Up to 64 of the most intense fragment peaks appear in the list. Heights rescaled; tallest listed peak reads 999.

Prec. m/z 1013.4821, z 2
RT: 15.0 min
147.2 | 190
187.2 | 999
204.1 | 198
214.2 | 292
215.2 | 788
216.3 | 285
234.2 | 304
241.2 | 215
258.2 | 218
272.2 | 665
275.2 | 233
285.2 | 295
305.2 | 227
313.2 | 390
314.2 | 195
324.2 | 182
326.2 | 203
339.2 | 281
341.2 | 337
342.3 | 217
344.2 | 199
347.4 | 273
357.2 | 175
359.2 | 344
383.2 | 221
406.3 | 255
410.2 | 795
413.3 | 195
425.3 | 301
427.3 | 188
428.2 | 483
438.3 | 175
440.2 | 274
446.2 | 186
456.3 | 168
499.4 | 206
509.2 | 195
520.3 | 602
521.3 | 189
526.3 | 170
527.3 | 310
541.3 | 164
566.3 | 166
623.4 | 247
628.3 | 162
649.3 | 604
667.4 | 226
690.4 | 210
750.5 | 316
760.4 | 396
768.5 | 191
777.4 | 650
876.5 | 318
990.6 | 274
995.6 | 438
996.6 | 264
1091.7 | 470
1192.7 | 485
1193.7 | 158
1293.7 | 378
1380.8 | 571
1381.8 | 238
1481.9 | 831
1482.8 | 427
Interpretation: DVGSSVTSTTTNVQENTASK
Probability: 99%
Other possibilities: nothing close
Mods: none | Elemental formula: C80H136N24O37 | Matched intensity: 57% | Backbone bonds with an ion: 18 of 19 | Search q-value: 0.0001 | Protein: Zinc finger protein 385B isoform X1 (410079, A0A7M7R4F0) | Location: 147-166 | Taxon: Apis mellifera | Residues whose order the peaks leave open: D1-V2
Fragment ions:
mz,ion
147.2,y1
234.2,y2
305.2,y3
406.3,y4
520.3,y5
649.3,y6
777.4,y7
876.5,y8
990.6,y9
1091.7,y10
1192.7,y11
1293.7,y12
1380.8,y13
1481.9,y14
215.2,b2
272.2,b3
359.2,b4
446.2,b5
760.4,y7-NH3
341.2,b4-H2O
428.2,b5-H2O
527.3,b6-H2O
628.3,b7-H2O
187.2,a2
521.3,y5 isotope
1193.7,y11 isotope
1381.8,y13 isotope
1482.8,y14 isotope

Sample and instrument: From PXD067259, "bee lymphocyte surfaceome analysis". Taxon: Apis mellifera. Sample details: material: hemocytes; extract: cell-surface tryptic shaving peptides. Proteins were cut into peptides with trypsin. Spectra were recorded on Orbitrap Exploris 240 using HCD fragmentation. Fragment tolerance: 0.5 m/z.